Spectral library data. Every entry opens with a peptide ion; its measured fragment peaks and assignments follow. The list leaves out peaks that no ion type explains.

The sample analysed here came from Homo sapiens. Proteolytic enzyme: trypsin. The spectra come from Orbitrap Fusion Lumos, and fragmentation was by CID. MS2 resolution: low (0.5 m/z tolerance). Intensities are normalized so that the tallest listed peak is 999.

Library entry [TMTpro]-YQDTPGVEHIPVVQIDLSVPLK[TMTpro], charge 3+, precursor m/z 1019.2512
451.3 | 233 <y1>; 661.5 | 739 <y3>
662.5 | 180 <y3 M+1>; 666.6 | 220 <b9++>
711.4 | 186 <b3>; 722.9 | 229 <b10++>
760.6 | 107 <y4>; 847.7 | 135 <y5>
960.6 | 118 <y6>; 996.3 | 78 <y15++>
1048.6 | 203 <b16++ or b7-NH3>; 1075.7 | 96 <y7>
1105.0 | 174 <b17++>; 1139.8 | 248 <b18-H2O++>
1148.9 | 214 <b18++>; 1173.5 | 152 <y19++>
1189.3 | 999 <b19-H2O++>; 1194.7 | 127 <b8>
1198.3 | 343 <b19++>; 1303.3 | 128 <b21++>
1444.7 | 206 <b10>; 1445.7 | 106 <b10 M+1>
1612.0 | 204 <y12>; 1613.0 | 106 <y12 M+1>
Estimated confidence: 0.99